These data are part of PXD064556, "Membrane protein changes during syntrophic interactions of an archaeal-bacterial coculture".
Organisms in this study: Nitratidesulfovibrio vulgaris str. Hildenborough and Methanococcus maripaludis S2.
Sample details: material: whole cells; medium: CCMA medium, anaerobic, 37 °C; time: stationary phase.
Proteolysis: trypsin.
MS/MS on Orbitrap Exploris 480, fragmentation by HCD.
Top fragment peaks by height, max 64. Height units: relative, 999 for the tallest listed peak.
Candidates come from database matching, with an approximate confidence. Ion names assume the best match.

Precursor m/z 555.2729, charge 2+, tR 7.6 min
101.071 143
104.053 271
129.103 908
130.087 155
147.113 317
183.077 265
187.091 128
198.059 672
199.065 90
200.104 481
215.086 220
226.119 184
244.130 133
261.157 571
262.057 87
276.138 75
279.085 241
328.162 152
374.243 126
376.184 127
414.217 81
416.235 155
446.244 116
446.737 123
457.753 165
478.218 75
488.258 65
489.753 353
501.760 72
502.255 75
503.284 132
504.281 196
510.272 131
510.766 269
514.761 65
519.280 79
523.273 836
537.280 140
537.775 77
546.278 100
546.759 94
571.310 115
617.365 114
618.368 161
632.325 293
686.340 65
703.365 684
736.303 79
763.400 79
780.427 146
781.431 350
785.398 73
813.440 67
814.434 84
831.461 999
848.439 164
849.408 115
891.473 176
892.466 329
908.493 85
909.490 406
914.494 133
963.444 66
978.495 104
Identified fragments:
mz,ion
104.053,M immonium
129.103,y1-H2O
130.087,y1-NH3
147.113,y1
215.086,b2-CH4SO
244.130,y2-NH3
261.157,y2
279.085,b2
374.243,y3
414.217,b4-CH4SO
416.235,y7 2+
457.753,y8-CH4SO 2+
478.218,b4
489.753,y8 2+
503.284,y4
523.273,prec-CH4SO 2+
546.759,prec-NH3 2+
632.325,y5
686.340,y6-NH3
703.365,y6
736.303,b6
814.434,y7-NH3
831.461,y7
914.494,y8-CH4SO
978.495,y8
ID: MM(ox)KAEELNK
Estimated confidence: 99%
Modifications: oxidation on M2
Share of listed intensity explained: 53%
Cleavages seen: 8 of 8
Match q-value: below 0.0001
Precursor neutral mass: 1108.531 Da
Stretches of unproven order: none
Probable second peptide in the scan: AQQYIKDNK (2+), giving b2 200.104, b3 328.162, y3 376.184, y4 504.281, y5 617.365, y6 780.427, y7 908.493